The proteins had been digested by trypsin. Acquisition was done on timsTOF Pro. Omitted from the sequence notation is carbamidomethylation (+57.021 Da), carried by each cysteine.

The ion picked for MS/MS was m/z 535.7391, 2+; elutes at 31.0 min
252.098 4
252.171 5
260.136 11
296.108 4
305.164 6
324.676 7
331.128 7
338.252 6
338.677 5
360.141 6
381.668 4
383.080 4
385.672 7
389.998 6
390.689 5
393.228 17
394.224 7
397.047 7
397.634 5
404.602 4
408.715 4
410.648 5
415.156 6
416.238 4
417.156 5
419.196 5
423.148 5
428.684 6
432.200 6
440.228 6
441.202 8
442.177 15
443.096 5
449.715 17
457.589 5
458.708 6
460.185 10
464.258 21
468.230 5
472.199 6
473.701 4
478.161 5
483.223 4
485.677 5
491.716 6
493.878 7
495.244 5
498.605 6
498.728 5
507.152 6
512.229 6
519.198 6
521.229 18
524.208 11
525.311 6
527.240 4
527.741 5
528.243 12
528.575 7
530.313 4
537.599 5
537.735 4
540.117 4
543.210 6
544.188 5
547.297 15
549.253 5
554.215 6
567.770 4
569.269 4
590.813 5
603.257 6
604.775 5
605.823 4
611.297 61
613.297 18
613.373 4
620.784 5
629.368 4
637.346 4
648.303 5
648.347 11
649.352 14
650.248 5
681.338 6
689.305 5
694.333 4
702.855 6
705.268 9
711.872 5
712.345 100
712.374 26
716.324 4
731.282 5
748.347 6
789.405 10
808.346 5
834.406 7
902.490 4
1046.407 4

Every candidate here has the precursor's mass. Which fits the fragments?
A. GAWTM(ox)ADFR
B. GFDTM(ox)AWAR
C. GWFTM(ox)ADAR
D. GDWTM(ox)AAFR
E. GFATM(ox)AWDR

Answer: D

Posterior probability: 99%
Explained peaks:
| m/z | ion |
|---|---|
| 305.164 | y2-NH3 |
| 393.228 | y3 |
| 441.202 | y7-NH3++ |
| 442.177 | b4-H2O |
| 449.715 | y7++ |
| 460.185 | b4 |
| 464.258 | y4 |
| 547.297 | y5-CH4SO |
| 611.297 | y5 |
| 648.347 | y6-CH4SO |
| 694.333 | y6-H2O |
| 712.345 | y6 |
| 731.282 | b7-H2O |